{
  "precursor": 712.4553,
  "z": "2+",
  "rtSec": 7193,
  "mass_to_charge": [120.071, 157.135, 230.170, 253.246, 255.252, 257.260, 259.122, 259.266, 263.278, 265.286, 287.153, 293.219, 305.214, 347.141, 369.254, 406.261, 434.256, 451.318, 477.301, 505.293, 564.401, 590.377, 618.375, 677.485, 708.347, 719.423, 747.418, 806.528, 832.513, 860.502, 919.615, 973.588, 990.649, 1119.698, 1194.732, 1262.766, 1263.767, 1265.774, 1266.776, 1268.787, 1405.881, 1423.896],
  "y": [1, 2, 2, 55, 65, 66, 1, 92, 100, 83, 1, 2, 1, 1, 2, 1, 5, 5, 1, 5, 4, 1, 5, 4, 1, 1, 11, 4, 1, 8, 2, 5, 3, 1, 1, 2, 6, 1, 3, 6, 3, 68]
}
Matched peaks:
  451.318 y1
  564.401 y2
  677.485 y3
  806.528 y4
  919.615 y5
  990.649 y6
  434.256 b1
  505.293 b2
  618.375 b3
  747.418 b4
  860.502 b5
  973.588 b6
  406.261 a1
  477.301 a2
  590.377 a3
  719.423 a4
  832.513 a5
  1423.896 p
  305.214 tag ion
Best candidate: [+304.2071]-EALELLK[+304.2071], probability 0.90
Elemental formula: C53[13C]14H116N10[15N]4O18
Theoretical neutral mass: 1422.8943 Da
Mass error: +1.2 ppm
Backbone bonds with an ion: 6 of 6
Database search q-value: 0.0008
Neutral mass: 1422.896 Da

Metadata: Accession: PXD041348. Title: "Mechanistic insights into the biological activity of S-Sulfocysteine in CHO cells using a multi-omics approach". Material from Cricetulus griseus was analysed. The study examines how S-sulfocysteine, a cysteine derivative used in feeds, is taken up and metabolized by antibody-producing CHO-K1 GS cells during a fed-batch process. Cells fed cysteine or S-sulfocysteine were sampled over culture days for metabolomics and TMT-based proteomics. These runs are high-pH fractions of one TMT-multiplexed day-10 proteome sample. Sample details: run type: fraction series; strain: CHO-K1 GS; material: cells; extract: tryptic peptides, high pH reversed-phase fraction; fraction: fraction 3. The peptides result from digestion with trypsin. Instrument | timsTOF Pro.